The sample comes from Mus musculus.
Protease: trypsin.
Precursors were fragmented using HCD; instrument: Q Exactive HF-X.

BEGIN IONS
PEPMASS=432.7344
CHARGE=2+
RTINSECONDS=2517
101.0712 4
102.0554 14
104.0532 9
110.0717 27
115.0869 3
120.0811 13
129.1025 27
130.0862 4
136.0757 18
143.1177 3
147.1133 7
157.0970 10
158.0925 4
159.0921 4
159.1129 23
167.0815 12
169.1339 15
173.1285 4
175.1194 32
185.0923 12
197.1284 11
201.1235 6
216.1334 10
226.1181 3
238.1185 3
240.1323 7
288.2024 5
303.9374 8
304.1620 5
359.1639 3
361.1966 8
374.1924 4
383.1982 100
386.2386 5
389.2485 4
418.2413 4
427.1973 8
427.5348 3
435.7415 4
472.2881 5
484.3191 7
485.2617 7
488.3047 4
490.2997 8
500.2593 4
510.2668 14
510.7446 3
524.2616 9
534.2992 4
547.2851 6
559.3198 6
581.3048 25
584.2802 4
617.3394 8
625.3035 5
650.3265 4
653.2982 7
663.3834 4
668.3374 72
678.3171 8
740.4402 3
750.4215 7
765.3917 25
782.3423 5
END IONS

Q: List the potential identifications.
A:
1. VPSASTFR	0.99

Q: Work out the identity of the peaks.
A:
immonium F: 120.0811
internal-PS-28: 157.0970
y1-17: 158.0925
internal-PS-18: 167.0815
a2: 169.1339
y1: 175.1194
internal-PS: 185.0923
b2: 197.1284
y7-18^2+: 374.1924
y7^2+: 383.1982
y4: 510.2668
y5: 581.3048
y6-18: 650.3265
y6: 668.3374
y7: 765.3917

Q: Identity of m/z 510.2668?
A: Identity of m/z 510.2668: y4 - the last 4 residues (STFR), charge 1+.

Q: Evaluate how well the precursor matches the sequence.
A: Theory gives m/z 432.7323; the error is then +4.8 ppm.